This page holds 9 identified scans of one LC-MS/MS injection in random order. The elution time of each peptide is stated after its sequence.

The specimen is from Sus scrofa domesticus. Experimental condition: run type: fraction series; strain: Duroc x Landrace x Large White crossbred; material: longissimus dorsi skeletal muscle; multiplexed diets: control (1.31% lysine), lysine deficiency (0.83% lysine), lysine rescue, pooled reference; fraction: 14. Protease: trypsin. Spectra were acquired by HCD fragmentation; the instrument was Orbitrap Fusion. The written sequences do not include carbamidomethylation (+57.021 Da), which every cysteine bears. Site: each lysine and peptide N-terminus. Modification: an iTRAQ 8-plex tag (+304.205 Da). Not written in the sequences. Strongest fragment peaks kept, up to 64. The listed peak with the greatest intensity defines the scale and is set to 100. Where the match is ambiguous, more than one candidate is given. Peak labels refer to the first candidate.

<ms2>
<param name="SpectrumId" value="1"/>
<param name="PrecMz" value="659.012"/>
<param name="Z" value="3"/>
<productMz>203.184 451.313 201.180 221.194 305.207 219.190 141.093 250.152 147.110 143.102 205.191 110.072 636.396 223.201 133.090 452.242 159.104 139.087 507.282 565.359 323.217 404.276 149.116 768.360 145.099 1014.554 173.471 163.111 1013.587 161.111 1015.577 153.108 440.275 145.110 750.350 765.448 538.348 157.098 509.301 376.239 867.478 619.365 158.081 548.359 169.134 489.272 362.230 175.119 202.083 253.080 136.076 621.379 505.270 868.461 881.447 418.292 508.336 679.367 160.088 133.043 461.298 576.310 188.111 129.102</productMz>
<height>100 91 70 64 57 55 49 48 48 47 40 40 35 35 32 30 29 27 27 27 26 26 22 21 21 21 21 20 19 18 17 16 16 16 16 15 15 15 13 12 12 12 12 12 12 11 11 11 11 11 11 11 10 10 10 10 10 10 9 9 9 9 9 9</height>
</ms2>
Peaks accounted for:
451.313 y1
565.359 y2
636.396 y3
765.448 y4
507.282 b1
768.360 b3
881.447 b4
619.365 y3-NH3
750.350 b3-H2O
133.043 C(cam) immonium
Peptide matches: {"W[+15.9949]CTISNQEANK": "probable, 90%"}
tR = 42.8 min

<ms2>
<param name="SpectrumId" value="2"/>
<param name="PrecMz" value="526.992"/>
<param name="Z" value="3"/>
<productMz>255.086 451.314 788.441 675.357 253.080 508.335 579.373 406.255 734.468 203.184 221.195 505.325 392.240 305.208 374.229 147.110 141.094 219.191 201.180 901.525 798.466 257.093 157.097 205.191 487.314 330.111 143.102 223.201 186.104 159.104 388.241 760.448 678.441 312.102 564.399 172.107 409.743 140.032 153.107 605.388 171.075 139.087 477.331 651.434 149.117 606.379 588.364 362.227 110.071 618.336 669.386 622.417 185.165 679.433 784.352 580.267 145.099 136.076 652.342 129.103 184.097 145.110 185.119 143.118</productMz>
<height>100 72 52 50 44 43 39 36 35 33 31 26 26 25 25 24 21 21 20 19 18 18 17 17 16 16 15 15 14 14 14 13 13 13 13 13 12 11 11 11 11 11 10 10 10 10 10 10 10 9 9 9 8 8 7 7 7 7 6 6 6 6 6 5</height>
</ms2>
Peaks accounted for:
451.314 y1
508.335 y2
579.373 y3
678.441 y4
406.255 b1
618.336 b3
675.357 b4
788.441 b5
901.525 b6
760.448 a5
Peptide matches: {"TPN[+0.9840]GILVAGK": "probable, 95%"}
tR = 43.6 min

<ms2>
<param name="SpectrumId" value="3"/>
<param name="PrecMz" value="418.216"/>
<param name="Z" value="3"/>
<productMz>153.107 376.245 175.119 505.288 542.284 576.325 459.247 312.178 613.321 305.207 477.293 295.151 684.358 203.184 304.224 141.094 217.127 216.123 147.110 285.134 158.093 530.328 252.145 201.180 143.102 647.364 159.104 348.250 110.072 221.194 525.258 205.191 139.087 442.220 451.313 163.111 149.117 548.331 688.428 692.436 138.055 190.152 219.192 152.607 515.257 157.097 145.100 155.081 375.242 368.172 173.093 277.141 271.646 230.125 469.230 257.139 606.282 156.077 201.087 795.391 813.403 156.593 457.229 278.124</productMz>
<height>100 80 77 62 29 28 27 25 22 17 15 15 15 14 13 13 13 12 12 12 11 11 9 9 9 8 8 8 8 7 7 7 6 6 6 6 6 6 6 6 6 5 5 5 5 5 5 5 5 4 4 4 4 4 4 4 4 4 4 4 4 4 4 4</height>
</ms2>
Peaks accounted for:
175.119 y1
312.178 y2
156.593 y2++
459.247 y3
230.125 y3++
606.282 y4
376.245 b1
505.288 b2
576.325 b3
647.364 b4
158.093 y1-NH3
295.151 y2-NH3
442.220 y3-NH3
542.284 y4-CH4SO
613.321 y5-CH4SO
684.358 y6-CH4SO
813.403 y7-CH4SO
348.250 a1
477.293 a2
548.331 a3
173.093 int(EA-CO)
201.087 int(EA)
257.139 int(FH-CO)
285.134 int(FH)
110.072 H immonium
Peptide matches: {"AEAAM[+15.9949]FHR": "confident, 99%"}
tR = 29.4 min

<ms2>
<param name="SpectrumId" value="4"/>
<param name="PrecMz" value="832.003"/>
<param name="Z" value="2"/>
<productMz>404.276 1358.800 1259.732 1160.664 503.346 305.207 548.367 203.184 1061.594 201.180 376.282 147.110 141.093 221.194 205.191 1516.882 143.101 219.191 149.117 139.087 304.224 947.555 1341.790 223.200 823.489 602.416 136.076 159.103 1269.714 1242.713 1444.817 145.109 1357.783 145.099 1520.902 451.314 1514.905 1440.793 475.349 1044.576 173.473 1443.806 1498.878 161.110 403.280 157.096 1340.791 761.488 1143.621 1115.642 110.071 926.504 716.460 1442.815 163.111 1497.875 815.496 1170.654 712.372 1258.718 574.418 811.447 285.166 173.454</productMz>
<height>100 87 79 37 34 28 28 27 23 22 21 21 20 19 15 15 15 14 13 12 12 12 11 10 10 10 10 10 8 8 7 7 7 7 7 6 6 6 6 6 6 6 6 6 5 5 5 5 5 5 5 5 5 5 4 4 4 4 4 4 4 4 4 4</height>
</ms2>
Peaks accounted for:
451.314 y1
548.367 y2
761.488 y4
947.555 y6
1061.594 y7
1160.664 y8
1259.732 y9
404.276 b1
503.346 b2
602.416 b3
716.460 b4
1115.642 b8
815.496 y5-NH3
1044.576 y7-NH3
1242.713 y9-NH3
376.282 a1
475.349 a2
574.418 a3
823.489 parent-NH3++
285.166 int(AGR)
Peptide matches: {"VVVNDAGRPK": "confident, 99%"}
tR = 24.4 min

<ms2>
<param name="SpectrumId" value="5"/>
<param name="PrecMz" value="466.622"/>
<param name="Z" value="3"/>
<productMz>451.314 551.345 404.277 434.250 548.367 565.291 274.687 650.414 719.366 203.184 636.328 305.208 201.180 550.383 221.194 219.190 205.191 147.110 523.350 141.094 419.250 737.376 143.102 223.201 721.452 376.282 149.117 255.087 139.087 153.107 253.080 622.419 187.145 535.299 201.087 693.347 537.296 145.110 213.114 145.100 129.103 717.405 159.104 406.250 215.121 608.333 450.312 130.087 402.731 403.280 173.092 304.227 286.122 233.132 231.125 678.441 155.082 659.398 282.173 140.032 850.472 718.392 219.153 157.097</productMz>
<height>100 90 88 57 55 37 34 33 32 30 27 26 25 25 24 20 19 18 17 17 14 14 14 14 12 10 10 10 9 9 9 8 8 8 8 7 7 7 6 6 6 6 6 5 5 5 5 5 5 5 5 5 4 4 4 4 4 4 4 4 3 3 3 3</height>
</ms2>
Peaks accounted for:
451.314 y1
548.367 y2
274.687 y2++
404.277 b1
551.345 b2
650.414 b3
721.452 b4
659.398 y3-H2O
376.282 a1
523.350 a2
622.419 a3
173.092 int(AE-CO)
201.087 int(AE)
305.208 whole tag
Peptide matches: {"VFVAEPK": "confident, 98%"}
tR = 40.4 min

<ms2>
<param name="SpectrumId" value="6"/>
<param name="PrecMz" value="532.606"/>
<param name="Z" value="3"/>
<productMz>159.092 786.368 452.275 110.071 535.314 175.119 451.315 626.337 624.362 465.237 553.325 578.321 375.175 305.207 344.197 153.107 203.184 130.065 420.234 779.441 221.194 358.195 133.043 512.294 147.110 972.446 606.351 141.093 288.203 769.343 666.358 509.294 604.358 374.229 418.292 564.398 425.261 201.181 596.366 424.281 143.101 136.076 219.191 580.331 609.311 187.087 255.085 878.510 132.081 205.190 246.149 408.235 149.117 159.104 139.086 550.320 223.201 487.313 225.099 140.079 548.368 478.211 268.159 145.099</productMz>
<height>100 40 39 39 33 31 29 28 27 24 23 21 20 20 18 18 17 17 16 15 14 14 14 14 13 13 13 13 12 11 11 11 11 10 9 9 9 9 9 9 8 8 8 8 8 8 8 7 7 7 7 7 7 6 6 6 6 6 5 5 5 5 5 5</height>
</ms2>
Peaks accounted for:
175.119 y1
288.203 y2
425.261 y3
512.294 y4
626.337 y5
786.368 y6
972.446 y7
553.325 b2
624.362 b3
408.235 y3-NH3
609.311 y5-NH3
769.343 y6-NH3
478.211 y7-NH3++
535.314 b2-H2O
606.351 b3-H2O
424.281 a1
596.366 a3
225.099 int(SH)
110.071 H immonium
133.043 C(cam) immonium
159.092 W immonium
Peptide matches: {"FTAWCNSHLR": "confident, 99%"}
tR = 43.6 min

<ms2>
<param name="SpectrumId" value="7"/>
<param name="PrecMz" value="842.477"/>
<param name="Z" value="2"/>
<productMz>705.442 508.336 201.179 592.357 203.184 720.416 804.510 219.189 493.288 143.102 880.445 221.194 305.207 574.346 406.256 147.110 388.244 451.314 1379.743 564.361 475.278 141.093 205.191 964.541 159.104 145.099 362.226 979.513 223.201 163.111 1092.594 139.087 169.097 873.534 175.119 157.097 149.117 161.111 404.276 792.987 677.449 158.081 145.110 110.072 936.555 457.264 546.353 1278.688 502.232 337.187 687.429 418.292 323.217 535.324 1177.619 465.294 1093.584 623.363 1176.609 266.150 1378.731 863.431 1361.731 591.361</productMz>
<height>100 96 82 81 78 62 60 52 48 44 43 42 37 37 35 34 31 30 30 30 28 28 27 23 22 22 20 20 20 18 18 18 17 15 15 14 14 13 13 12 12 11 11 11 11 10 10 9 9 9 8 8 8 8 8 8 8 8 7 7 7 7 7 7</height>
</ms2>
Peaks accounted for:
451.314 y1
508.336 y2
623.363 y3
720.416 y4
880.445 y5
979.513 y6
1092.594 y7
1278.688 y9
406.256 b1
493.288 b2
592.357 b3
705.442 b4
804.510 b5
964.541 b6
1176.609 b8
475.278 b2-H2O
574.346 b3-H2O
687.429 b4-H2O
465.294 a2
564.361 a3
677.449 a4
1177.619 b8 13C
Peptide matches: {"TSVLVCPDGK": "confident, 99%"}
tR = 39.8 min

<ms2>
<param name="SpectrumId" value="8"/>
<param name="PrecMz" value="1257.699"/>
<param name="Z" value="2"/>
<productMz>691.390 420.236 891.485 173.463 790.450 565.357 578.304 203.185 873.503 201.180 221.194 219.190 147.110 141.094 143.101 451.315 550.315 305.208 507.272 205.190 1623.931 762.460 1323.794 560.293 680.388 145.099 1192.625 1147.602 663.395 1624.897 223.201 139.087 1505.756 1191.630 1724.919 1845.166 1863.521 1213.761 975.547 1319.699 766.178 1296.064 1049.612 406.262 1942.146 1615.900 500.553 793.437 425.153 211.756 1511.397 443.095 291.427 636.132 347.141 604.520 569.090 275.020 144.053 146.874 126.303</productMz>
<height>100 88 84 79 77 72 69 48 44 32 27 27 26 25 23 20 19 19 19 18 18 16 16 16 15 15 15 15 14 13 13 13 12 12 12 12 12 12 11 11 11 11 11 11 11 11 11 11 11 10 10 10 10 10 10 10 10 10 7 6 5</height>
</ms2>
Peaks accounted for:
451.315 y1
565.357 y3
680.388 y4
891.485 y6
1323.794 y7
420.236 b1
507.272 b2
578.304 b3
691.390 b4
790.450 b5
1191.630 b8
1623.931 b9
975.547 b12++
560.293 b3-H2O
873.503 b6-H2O
550.315 a3
663.395 a4
1192.625 b8 13C
Peptide matches: {"DSALVTWNKPNDGGK": "confident, 99%"}
tR = 42.3 min

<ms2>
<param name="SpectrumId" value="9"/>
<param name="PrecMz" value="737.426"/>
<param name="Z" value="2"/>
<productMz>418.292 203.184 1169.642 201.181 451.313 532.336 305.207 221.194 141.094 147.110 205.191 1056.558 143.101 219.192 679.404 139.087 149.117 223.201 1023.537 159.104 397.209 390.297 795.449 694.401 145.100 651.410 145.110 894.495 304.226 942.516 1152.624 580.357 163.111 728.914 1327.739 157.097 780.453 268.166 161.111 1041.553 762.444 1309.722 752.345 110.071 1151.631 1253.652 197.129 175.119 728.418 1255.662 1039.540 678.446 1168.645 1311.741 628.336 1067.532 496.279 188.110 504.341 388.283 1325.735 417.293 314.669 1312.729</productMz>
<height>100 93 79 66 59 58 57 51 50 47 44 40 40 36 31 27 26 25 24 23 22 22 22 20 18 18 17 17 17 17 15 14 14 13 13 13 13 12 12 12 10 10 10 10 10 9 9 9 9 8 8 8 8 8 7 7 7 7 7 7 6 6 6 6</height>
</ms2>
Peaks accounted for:
451.313 y1
580.357 y2
694.401 y3
795.449 y4
942.516 y5
1056.558 y6
418.292 b1
532.336 b2
679.404 b3
780.453 b4
894.495 b5
1023.537 b6
1039.540 y6-NH3
762.444 b4-H2O
390.297 a1
504.341 a2
651.410 a3
728.418 parent-H2O++
728.914 parent-NH3++
Peptide matches: {"INFTNEK": "confident, 99%"}
tR = 38.5 min